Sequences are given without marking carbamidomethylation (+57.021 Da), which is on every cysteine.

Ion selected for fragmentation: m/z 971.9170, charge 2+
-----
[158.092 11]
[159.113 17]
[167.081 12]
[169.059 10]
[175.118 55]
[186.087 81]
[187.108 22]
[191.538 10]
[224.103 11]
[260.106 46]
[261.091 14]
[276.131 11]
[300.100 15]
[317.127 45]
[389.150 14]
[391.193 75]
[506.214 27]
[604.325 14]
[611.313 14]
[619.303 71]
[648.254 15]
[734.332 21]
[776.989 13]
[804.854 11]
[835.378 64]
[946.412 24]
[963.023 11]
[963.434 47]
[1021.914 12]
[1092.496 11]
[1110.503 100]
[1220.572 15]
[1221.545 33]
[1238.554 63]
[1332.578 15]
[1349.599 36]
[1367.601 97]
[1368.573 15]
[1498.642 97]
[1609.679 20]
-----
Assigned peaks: 175.118 [y1], 391.193 [y3], 506.214 [y4], 619.303 [y5], 734.332 [y6], 835.378 [y7], 963.434 [y8], 1110.503 [y9], 1238.554 [y10], 1367.601 [y11], 1498.642 [y12], 186.087 [b2], 317.127 [b3], 946.412 [y8-NH3], 1092.496 [y9-H2O], 1221.545 [y10-NH3], 1349.599 [y11-H2O], 1609.679 [y13-NH3], 804.854 [y13-H2O(2+)], 169.059 [b2-NH3], 300.100 [b3-NH3], 158.092 [a2], 260.106 [MQ internal], 261.091 [ME internal], 276.131 [QF internal], 389.150 [QME internal]
Interpretation: ANMQMEQFQTDLN[Deamidated]SER
Confidence: 99%
Modified residues: deamidation on N13; Calculated mass: 1941.8197 Da; Share of listed intensity explained: 85%; Bonds covered: 13 of 15; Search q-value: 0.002

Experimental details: The sample: organism: Dichocoenia stokesii; material: coral nubbin (tissue with skeleton). The proteins were cleaved with trypsin. Mass spectrometer used: Orbitrap Fusion Lumos.